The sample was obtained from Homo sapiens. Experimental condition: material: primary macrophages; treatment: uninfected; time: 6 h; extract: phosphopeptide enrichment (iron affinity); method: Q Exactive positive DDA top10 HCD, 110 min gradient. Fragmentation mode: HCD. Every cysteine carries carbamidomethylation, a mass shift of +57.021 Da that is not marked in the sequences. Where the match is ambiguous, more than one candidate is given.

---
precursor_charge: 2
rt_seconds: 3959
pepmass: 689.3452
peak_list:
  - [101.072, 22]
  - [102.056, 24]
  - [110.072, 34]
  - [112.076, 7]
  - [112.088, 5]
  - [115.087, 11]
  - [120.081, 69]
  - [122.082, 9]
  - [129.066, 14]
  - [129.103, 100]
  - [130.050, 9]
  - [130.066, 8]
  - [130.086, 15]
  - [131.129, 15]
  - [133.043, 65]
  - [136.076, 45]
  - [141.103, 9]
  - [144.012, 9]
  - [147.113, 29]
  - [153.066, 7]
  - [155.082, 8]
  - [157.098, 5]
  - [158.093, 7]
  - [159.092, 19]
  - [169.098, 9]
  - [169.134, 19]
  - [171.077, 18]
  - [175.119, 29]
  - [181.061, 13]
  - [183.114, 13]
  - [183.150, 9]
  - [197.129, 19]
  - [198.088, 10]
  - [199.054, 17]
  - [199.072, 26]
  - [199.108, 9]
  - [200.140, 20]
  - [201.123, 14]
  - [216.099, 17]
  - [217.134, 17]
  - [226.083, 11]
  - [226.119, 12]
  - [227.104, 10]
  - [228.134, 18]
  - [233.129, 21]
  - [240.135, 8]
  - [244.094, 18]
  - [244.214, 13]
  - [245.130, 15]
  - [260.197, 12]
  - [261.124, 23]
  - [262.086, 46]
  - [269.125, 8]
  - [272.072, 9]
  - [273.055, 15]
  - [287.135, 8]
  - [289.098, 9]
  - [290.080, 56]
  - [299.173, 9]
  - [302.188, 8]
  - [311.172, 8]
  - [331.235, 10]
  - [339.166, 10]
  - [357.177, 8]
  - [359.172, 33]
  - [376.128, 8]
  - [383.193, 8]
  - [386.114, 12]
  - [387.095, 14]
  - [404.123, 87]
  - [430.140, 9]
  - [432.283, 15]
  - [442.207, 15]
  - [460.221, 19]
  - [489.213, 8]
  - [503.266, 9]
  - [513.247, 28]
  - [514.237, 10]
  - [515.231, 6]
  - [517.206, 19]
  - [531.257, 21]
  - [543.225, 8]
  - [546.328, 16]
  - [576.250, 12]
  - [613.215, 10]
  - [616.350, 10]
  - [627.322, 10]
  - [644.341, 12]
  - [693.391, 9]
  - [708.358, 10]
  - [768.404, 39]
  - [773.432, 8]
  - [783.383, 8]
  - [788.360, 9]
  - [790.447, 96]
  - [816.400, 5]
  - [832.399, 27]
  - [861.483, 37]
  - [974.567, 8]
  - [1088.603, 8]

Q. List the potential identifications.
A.
1. CENLAPFNTALK, secure

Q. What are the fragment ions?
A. [(129.103, "y1-H2O+"), (790.447, "y7+"), (404.123, "b3+"), (120.081, "Imm-F"), (133.043, "a1+"), (290.080, "b2+"), (262.086, "a2+"), (861.483, "y8+"), (359.172, "int(PFN)"), (147.113, "y1+"), (102.056, "Imm-E"), (531.257, "int(PFNTA)"), (460.221, "int(PFNT)"), (517.206, "b4+"), (546.328, "y5+"), (432.283, "y4+"), (130.086, "y1-NH3+"), (387.095, "b3-NH3+"), (644.341, "int(PFNTAL)"), (386.114, "b3-H2O+"), (260.197, "y2+"), (331.235, "y3+"), (339.166, "int(ENL-H2O)"), (272.072, "b2-H2O+"), (299.173, "int(NLA)"), (693.391, "y6+"), (287.135, "int(NTA)"), (269.125, "int(NTA-H2O)"), (376.128, "a3+"), (974.567, "y9+"), (357.177, "int(ENL)"), (489.213, "a4+"), (1088.603, "y10+")]

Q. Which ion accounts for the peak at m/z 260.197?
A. m/z 260.197, ion y2+, the last 2 residues (LK), charge 1+.

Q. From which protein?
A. Aminoacyl tRNA synthase complex-interacting multifunctional protein 2 (AIMP2, Q13155), residues 306 to 317.

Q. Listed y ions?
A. y1, y2, y3, y4, y5, y6, y7, y8, y9 and y10.

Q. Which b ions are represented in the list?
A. b2, b3 and b4.